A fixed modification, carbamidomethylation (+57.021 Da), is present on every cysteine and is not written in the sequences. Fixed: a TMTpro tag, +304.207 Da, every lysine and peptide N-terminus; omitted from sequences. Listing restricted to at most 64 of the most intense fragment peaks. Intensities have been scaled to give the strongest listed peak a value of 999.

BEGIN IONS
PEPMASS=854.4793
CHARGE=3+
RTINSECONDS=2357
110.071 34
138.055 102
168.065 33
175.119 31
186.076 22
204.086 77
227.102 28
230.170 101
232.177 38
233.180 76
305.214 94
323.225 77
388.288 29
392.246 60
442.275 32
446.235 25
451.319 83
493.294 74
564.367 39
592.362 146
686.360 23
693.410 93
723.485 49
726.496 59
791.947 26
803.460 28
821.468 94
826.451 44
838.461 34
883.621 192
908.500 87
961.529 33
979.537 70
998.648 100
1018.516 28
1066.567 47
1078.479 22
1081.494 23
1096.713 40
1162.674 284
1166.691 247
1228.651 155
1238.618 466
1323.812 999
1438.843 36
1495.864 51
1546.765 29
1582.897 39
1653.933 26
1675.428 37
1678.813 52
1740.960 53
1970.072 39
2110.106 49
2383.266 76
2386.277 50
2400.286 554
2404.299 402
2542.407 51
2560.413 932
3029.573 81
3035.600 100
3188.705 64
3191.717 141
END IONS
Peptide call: STVTQSASGDPEVDKK
P(correct): 99%
Elemental formula: C91[13C]21H188N22[15N]6O38
Precursor error: -0.2 ppm
Matched intensity: 42%
Backbone bonds with an ion: 13 of 15
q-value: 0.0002
Protein: Eukaryotic translation initiation factor 2A (Eif2a, A0A8I6GH40)
Residues: 564-579
Precursor neutral mass: 2560.416 Da
Ions assigned: [(451.32, "y(1)+"), (883.62, "y(2)+"), (998.65, "y(3)+"), (1323.81, "y(6)+"), (1438.84, "y(7)+"), (1495.86, "y(8)+"), (1582.90, "y(9)+"), (791.95, "y(9)++"), (1653.93, "y(10)+"), (1740.96, "y(11)+"), (1970.07, "y(13)+"), (392.25, "b(1)+"), (493.29, "b(2)+"), (592.36, "b(3)+"), (693.41, "b(4)+"), (821.47, "b(5)+"), (908.50, "b(6)+"), (979.54, "b(7)+"), (1066.57, "b(8)+"), (1238.62, "b(10)+"), (1678.81, "b(14)+"), (803.46, "b(5)-H2O+"), (961.53, "b(7)-H2O+"), (1546.77, "b(13)-NH3+"), (564.37, "a(3)+"), (227.10, "int PE"), (305.21, "tag ion")]

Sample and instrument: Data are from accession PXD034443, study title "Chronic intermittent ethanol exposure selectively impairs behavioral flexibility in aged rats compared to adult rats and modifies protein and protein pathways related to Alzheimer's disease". Species: Rattus norvegicus. Sample details: material: hippocampus; time: aged (70 weeks old at start); tmt mix: ethanol gavage and water gavage rats; fraction: 23. The peptides result from digestion with trypsin. Mass spectrometer: Q Exactive HF.